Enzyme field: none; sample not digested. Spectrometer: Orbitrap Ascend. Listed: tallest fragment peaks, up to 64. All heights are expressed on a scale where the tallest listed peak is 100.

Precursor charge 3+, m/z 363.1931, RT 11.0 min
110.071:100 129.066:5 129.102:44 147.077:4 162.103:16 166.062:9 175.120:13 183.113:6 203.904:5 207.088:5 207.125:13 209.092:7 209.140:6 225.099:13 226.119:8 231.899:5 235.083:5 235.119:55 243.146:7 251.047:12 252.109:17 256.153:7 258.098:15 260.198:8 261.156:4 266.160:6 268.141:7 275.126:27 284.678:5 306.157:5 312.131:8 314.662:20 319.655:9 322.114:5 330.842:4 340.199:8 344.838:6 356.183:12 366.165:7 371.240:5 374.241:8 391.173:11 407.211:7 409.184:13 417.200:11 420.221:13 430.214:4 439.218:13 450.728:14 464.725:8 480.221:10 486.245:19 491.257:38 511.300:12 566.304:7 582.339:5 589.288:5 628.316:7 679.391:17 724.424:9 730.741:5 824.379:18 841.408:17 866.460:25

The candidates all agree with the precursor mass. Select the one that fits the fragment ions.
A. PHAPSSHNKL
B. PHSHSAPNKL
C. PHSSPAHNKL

C
The counts of b and y ions that match are 6 for A, 3 for B and 9 for C.

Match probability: 99%
Peak labels:
imm H	110.071
a2	207.125
b2	235.119
y4++	256.153
y2	260.198
internal-PAH	306.157
internal-HSS	312.131
y9+++	330.842
y6++	340.199
y3	374.241
b4-H2O	391.173
b4	409.184
y4	511.300
y5	582.339
y6	679.391